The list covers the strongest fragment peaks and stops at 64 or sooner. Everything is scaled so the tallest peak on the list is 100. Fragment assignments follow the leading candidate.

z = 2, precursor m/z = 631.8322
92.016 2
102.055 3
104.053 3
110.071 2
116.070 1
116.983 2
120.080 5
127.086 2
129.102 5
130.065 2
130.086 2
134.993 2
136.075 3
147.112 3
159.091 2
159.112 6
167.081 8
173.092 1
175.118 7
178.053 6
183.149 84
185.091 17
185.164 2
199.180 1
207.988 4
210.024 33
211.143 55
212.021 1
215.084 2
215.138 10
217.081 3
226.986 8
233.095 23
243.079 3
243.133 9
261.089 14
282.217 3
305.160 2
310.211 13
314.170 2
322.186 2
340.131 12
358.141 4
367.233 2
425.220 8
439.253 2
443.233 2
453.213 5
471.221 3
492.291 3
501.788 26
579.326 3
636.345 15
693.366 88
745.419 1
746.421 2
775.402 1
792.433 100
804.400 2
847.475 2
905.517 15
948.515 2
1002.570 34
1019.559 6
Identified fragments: {"y1 +R": 175.118, "y2 +F": 322.186, "y4 +GL": 492.291, "y5 +S": 579.326, "y6 +G": 636.345, "y7 +G": 693.366, "y8 +V": 792.433, "y9 +I": 905.517, "y10 +P": 1002.570, "y10 2+": 501.788, "b2 +EM": 261.089, "b3 +P": 358.141, "b4 +I": 471.221, "y2-NH3": 305.160, "y8-NH3": 775.402, "b2-H2O": 243.079, "b3-H2O": 340.131, "b4-H2O": 453.213, "a1": 102.055, "a2": 233.095, "a4": 443.233, "int. PI-CO": 183.149, "int. PI": 211.143, "int. PIV": 310.211, "int. PIVG": 367.233, "immonium M": 104.053, "immonium F": 120.080}
Proposed sequence: EMPIVGGSGLFR 0.99
Mods: none
Chemical formula: C56H91N15O16S
Calculated mass: 1261.6489 Da
Error: +0.8 ppm
Bonds covered: 9 of 11
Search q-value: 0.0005
Neutral mass: 1261.650 Da
Residues whose order the peaks leave open: E1-M2, G9-L10

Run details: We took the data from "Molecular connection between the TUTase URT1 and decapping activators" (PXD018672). Taxon: Arabidopsis thaliana. Enzymatic digestion was performed using trypsin.